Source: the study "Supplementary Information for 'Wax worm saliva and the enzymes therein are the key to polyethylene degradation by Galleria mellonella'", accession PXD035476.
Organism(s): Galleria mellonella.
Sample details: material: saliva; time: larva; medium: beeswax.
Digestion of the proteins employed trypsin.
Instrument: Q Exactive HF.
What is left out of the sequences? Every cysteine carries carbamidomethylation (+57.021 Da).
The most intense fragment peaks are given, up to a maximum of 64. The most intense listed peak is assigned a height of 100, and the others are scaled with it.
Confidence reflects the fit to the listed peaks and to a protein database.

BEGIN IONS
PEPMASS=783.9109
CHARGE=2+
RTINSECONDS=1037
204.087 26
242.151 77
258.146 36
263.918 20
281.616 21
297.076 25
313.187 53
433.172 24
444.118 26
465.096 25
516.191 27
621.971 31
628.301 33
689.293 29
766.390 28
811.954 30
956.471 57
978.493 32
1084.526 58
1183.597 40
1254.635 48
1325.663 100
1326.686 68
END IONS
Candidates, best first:
1. LQAAVQTTVQETQK with a sodium ion in place of a proton (+21.982 Da); the site is not settled (40%)
2. something else (60%)
Measured neutral mass: 1565.807 Da
Interpreted peaks:
b(2)	242.151
y(2)-NH3	258.146
b(3)	313.187
y(8)	956.471
y(9)	1084.526
y(10)	1183.597
y(11)	1254.635
y(12)	1325.663